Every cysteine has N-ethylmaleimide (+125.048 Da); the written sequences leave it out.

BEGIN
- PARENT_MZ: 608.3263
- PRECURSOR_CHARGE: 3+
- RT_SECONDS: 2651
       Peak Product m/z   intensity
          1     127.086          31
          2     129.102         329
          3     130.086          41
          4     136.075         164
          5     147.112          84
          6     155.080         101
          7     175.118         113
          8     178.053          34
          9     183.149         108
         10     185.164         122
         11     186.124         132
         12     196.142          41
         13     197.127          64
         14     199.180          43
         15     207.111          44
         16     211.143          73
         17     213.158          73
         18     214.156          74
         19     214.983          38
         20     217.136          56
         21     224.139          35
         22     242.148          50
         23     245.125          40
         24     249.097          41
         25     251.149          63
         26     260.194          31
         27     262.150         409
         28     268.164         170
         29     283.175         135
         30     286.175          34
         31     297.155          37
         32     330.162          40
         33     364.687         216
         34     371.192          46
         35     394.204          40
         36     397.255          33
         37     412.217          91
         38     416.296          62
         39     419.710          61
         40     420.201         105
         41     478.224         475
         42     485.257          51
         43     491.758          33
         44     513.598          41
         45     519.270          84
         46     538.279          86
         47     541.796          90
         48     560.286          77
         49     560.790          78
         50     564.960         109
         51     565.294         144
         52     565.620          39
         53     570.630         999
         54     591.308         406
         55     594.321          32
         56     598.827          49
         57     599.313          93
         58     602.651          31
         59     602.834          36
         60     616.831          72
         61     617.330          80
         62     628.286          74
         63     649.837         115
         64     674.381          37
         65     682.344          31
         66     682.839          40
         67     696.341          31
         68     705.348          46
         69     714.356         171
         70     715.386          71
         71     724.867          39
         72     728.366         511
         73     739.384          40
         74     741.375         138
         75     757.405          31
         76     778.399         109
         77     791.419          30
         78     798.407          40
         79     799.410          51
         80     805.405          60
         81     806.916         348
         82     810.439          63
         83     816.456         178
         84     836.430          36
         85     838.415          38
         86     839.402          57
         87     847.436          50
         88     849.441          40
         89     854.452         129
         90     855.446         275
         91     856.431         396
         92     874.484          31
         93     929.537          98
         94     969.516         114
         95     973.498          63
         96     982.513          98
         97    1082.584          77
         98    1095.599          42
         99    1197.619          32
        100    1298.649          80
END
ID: IPGKETDLLQHLSESR, 99%
Mods: none; Error: -0.8 ppm; Source protein: Carnitine O-palmitoyltransferase 1, muscle isoform (Cpt1b, Q63704); Residues: 318-333; Protein's organism: Rattus norvegicus; Observed mass: 1821.957 Da
Fragment assignments:
- 570.630: y15 3+
- 728.366: y6
- 478.224: y4
- 262.150: y2
- 591.308: y5
- 856.431: y7
- 806.916: y14 2+
- 855.446: y15 2+
- 364.687: y6 2+
- 714.356: y12 2+
- 268.164: b3
- 741.375: b7
- 283.175: int(PGK)
- 186.124: int(GK)
- 854.452: b8
- 649.837: y11 2+
- 969.516: y8
- 175.118: y1
- 778.399: y13 2+
- 183.149: a2
- 420.201: y7-NH3 2+
- 155.080: int(PG)
- 599.313: y10 2+
- 412.217: int(PGKE)
- 541.796: y9 2+
- 538.279: y14 3+
- 519.270: y13 3+
- 617.330: b11 2+ iso1
- 1082.584: y9
- 214.156: int(LQ-CO)
- 211.143: b2
- 616.831: b11 2+
- 251.149: int(HL)
- 419.710: y7-H2O 2+
- 839.402: y7-NH3
- 485.257: y8 2+
- 242.148: int(LQ)
- 705.348: y12-H2O 2+
- 371.192: b7 2+
- 1095.599: b10
- 330.162: int(TDL)
- 245.125: y2-NH3
- 798.407: y14-NH3 2+
- 838.415: y7-H2O
- 1197.619: y10
- 127.086: int(PG-CO)
- 602.651: precursor-NH3 3+

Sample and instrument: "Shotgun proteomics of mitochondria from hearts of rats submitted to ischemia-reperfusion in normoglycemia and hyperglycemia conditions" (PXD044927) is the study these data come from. The sample was sourced from Rattus norvegicus. The sample: material: cardiac mitochondria; treatment: ex vivo ischemia-reperfusion; medium: hyperglycemic Krebs-Henseleit buffer. The digestion used trypsin. Mass spectrometer: Q Exactive HF.